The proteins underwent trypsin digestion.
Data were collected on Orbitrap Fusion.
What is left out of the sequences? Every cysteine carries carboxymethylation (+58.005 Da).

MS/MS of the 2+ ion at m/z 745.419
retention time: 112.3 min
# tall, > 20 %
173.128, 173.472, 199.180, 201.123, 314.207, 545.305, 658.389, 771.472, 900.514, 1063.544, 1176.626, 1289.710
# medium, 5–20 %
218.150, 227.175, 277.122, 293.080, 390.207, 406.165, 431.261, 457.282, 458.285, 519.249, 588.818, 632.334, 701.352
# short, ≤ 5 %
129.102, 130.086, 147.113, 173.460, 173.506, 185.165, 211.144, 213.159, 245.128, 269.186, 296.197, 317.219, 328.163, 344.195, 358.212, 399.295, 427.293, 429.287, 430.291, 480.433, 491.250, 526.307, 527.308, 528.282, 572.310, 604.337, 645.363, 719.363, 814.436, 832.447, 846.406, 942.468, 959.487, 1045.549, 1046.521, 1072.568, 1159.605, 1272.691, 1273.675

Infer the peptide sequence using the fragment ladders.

The neutral mass calculated from the precursor m/z 745.419 and charge 2+ is 1488.823 Da.

y fragments, read from the C-terminus, starting with one water and one proton (19.018):
y1 147.113: +128.095 = K
y2 218.150: +71.037 = A
y3 317.219: +99.069 = V
y4 431.261: +114.042 = N
y5 545.305: +114.044 = N
y6 658.389: +113.084 = L/I
y7 771.472: +113.083 = L/I
y8 900.514: +129.042 = E
y9 1063.544: +163.030 = M(+31.99)
y10 1176.626: +113.082 = L/I
y11 1289.710: +113.084 = L/I
Difference between MH+ and the last y ion: 200.12 = possibly L/I + S, or T + V (order not shown)

In the b series, reading runs from the N-terminus and begins at a proton (1.007):
b2 201.123: +200.116 = possibly L/I + S, or T + V (order not shown)
b3 314.207: +113.084 = L/I
b4 427.293: +113.086 = L/I
b6 719.363: +292.070 = possibly C(+58.01) + M (order not shown)
b7 832.447: +113.084 = L/I
b 1272.691: +440.244 = an unassigned stretch
Interval from the last b ion to the full peptide (MH+ less H2O): 199.13 = possibly A + K (order not shown)

So far the sequence reads [200.116 Da]LLM[Dioxidation]ELLNNVAK, with masses in place of the unread parts. Any L could be I.

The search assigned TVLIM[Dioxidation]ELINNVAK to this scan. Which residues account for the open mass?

TV accounts for the 200.116 gap (calc. 200.116).
Calculated mass 1488.822 Da; observed 1488.823 Da.

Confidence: probable
What each peak is:
y9 1063.544
a2 173.128
b2 201.123
y10 1176.626
b3 314.207
y11 1289.710
y5 545.305
y8 900.514
y6 658.389
int. LI-CO 199.180
y7 771.472
int. LIM[Dioxidation]E 519.249
y2 218.150
int. IM[Dioxidation]E 406.165
int. LIM[Dioxidation] 390.207
int. LI 227.175
y4 431.261
b6-H2O 701.352
y10^2+ 588.818
int. IM[Dioxidation] 277.122
int. M[Dioxidation]E 293.080
b7-H2O 814.436
y9-NH3 1046.521
y1 147.113
b4 427.293
b6 719.363
y11^2+ 645.363
b11 1272.691
y5-NH3 528.282
y3 317.219
b3-H2O 296.197
y1-H2O 129.102
y10-NH3 1159.605
a4 399.295
int. NNV 328.163
b7 832.447
y1-NH3 130.086
int. VL-CO 185.165
b5-H2O 572.310
int. VL 213.159